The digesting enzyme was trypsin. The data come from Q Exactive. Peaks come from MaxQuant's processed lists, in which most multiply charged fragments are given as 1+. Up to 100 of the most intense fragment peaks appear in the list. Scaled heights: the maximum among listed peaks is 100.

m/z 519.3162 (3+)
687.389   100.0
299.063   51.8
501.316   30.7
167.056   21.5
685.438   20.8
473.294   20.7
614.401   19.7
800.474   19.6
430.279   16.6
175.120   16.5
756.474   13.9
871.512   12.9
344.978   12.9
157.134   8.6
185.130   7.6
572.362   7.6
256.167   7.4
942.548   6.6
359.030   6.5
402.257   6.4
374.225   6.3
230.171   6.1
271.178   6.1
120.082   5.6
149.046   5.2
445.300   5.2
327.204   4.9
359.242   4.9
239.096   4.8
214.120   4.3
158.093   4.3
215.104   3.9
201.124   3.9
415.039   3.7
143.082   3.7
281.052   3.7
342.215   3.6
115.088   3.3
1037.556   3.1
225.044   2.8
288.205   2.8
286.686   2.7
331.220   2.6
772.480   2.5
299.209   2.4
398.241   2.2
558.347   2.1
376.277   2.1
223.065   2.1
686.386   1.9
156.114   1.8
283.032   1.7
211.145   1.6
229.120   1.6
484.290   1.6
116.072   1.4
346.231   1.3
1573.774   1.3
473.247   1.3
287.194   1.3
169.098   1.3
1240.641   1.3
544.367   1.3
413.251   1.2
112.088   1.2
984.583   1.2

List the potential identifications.
[TMT6plex]-GSVVDIAALAAALR
Estimated confidence: 0.99

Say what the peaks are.
y1 = 175.120 | y2 = 288.205 | y3 = 359.242 | y4 = 430.279 | y5 = 501.316 | y6 = 614.401 | y7 = 685.438 | y8 = 756.474 | y10 = 984.583 | b1 = 287.194 | b2 = 374.225 | b3 = 473.294 | b4 = 572.362 | b5 = 687.389 | b6 = 800.474 | b7 = 871.512 | b8 = 942.548 | y1-NH3 = 158.093 | y2-NH3 = 271.178 | y3-NH3 = 342.215 | y4-NH3 = 413.251 | y5-NH3 = 484.290 | a2 = 346.231 | a3 = 445.300 | a4 = 544.367 | a6 = 772.480 | internal AA-CO = 115.088 | internal AA = 143.082 | internal IA-CO = 157.134 | internal IA = 185.130 | internal DI-CO = 201.124 | internal AAA = 214.120 | internal VD = 215.104 | internal DI = 229.120 | internal IAA = 256.167 | internal AALA = 327.204 | imm(R-NH3) = 112.088 | whole tag = 230.171

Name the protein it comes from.
D-3-phosphoglycerate dehydrogenase (serA4, Q0K308), residues 236 to 249.

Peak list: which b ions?
b1, b2, b3, b4, b5, b6, b7 and b8.

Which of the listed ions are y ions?
y1, y2, y3, y4, y5, y6, y7, y8 and y10.

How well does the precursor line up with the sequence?
Expected m/z 519.3172; deviation -1.8 ppm.